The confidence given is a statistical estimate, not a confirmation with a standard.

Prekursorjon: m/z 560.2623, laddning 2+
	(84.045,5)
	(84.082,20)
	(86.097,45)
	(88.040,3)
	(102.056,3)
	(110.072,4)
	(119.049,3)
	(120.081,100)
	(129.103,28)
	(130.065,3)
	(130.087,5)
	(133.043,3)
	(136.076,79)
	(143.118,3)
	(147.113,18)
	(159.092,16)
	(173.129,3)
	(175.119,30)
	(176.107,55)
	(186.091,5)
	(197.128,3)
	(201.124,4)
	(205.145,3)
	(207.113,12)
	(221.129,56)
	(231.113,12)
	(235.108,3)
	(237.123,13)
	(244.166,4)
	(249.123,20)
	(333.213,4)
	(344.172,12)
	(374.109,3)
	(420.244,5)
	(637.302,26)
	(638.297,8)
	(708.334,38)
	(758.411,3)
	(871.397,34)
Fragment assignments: 120.081 immonium F, 136.076 immonium Y, 221.129 a2, 708.334 y7, 871.397 y8, 129.103 y1-H2O, 637.302 y6, 84.082 immonium K-NH3, 249.123 b2, 147.113 y1, 207.113 int. YA-CO, 231.113 b2-H2O, 130.087 y1-NH3, 420.244 y4, 333.213 y3, 133.043 immonium C(cam), 235.108 int. YA
Proposed sequence: FTYAGC(cam)SSVK
Certainty: very strong, 99%
Close rivals: none
Modified residues: carbamidomethylation on C6 | Monoisotopic mass: 1118.5066 Da | Mass error: +3.0 ppm | Intensity explained: 67% | Backbone bonds with an ion: 6 of 9 | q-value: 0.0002 | From protein: CCN family member 1 (Ccn1, P18406) | Protein's organism: Mus musculus | Order not fixed by the main ion series: F1-T2, G5-C6, S8-V9

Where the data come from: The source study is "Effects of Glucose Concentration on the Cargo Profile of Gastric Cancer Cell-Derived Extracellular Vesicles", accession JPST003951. The sample material stems from Mus musculus. The peptides come from proteins digested with trypsin. The spectra were recorded on Q Exactive.